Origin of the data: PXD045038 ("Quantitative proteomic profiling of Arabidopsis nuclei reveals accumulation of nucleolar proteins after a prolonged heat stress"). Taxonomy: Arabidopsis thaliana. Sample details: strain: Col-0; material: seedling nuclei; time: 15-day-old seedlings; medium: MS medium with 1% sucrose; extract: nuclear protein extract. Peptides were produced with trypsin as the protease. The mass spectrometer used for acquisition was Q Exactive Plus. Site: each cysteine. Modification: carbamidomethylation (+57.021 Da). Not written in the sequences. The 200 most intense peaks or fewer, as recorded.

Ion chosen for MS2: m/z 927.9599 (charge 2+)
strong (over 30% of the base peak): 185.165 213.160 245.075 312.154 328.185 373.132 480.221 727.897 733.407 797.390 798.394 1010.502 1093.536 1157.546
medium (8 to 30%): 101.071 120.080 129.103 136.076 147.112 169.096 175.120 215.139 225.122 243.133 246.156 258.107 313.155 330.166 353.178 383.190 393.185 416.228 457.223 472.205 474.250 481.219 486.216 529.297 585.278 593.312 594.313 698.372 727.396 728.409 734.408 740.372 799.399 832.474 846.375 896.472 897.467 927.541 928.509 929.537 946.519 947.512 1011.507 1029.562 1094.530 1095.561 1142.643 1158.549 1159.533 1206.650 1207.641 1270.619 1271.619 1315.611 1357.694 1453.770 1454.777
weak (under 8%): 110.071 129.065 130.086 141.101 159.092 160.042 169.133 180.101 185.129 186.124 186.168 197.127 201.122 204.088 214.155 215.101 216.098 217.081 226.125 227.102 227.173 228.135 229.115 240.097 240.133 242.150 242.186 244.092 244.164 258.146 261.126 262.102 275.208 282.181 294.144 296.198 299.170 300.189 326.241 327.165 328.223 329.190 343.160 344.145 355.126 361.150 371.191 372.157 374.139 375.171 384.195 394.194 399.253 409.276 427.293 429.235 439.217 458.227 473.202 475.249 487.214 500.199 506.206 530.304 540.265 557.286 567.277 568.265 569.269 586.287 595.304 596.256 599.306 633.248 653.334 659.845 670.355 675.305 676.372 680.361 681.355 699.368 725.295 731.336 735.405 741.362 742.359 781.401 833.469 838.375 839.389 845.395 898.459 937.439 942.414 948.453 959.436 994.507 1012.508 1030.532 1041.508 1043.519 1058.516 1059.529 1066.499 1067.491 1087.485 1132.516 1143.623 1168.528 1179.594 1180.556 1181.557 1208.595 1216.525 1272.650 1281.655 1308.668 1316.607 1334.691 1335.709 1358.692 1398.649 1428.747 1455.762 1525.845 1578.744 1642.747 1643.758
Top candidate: LVDEQIM[Oxidation]NVGFISM[Oxidation]AR
Assignment confidence: 99%
Not ruled out: none
Modifications: oxidation on M7 and oxidation on M14
Theoretical neutral mass: 1853.9016 Da
Mass error: +2.0 ppm
Bonds covered: 14 of 15
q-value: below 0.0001
Measured neutral mass: 1853.905 Da
Order not fixed by the main ion series: L1-V2
Peak identities: 175.12 is y1, 246.16 is y2, 393.19 is y3, 480.22 is y4, 593.31 is y5, 740.37 is y6, 797.39 is y7, 896.47 is y8, 1010.50 is y9, 1157.55 is y10, 1270.62 is y11, 1642.75 is y14, 213.16 is b2, 328.19 is b3, 457.22 is b4, 585.28 is b5, 698.37 is b6, 845.40 is b7, 959.44 is b8, 1058.52 is b9, 329.19 is y3-CH4SO, 676.37 is y6-CH4SO, 1093.54 is y10-CH4SO, 1578.74 is y14-CH4SO, 439.22 is b4-H2O, 567.28 is b5-H2O, 568.27 is b5-NH3, 680.36 is b6-H2O, 681.36 is b6-NH3, 781.40 is b7-CH4SO, 942.41 is b8-NH3, 1041.51 is b9-NH3, 1357.69 is b12-H2O, 185.17 is a2, 300.19 is a3, 557.29 is a5, 201.12 is int. IS, 214.16 is int. QI-CO, 215.10 is int. VD, 217.08 is int. DE-CO, 240.10 is int. EQ-H2O, 242.15 is int. QI, 245.08 is int. DE, 258.11 is int. EQ, 261.13 is int. IM[Oxidation], 344.15 is int. VDE, 353.18 is int. EQI-H2O, 355.13 is int. DEQ-H2O, 361.15 is int. M[Oxidation]NV, 371.19 is int. EQI, 373.13 is int. DEQ, 486.22 is int. DEQI, 101.07 is Q immonium, 120.08 is F immonium, 186.17 is a2 iso1, 374.14 is int. DEQ iso1, 458.23 is b4 iso1, 569.27 is b5-NH3 iso1, 586.29 is b5 iso1, 594.31 is y5 iso1, 798.39 is y7 iso1, 799.40 is y7 iso2, 1011.51 is y9 iso1, 1012.51 is y9 iso2, 1094.53 is y10-CH4SO iso1, 1158.55 is y10 iso1, 1271.62 is y11 iso1, 1358.69 is b12-H2O iso1, 1643.76 is y14 iso1